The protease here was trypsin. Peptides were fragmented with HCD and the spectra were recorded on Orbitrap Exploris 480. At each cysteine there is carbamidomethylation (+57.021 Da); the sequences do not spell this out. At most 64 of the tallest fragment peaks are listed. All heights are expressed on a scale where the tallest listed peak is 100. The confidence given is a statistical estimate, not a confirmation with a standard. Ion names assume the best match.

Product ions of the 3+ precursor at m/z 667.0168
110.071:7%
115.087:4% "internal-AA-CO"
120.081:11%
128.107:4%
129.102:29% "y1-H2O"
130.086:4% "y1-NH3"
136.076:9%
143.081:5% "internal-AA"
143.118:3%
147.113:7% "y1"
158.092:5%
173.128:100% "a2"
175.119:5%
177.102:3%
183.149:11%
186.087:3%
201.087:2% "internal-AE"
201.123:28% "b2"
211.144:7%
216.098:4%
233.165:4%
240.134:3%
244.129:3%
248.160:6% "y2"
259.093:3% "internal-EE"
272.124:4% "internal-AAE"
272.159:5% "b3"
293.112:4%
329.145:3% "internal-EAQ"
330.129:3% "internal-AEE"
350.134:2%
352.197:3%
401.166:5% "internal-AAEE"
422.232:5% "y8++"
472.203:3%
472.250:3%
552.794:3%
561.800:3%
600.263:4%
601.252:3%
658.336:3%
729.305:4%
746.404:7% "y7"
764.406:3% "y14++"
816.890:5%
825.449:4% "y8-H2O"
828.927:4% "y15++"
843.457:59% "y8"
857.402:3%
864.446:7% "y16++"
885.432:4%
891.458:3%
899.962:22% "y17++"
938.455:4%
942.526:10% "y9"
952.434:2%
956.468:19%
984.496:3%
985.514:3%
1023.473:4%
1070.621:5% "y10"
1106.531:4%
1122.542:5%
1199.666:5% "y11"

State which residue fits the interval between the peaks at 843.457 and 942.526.
With a residue mass of 99.068, valine (V) matches the gap of 99.069.

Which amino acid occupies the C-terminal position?
K, lysine.

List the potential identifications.
1. TVAAEEAQEKVPPNSSLTK [0.99]

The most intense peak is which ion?
m/z: 173.128 | Ion: a2 | Description: the first 2 residues (TV), charge 1+, minus CO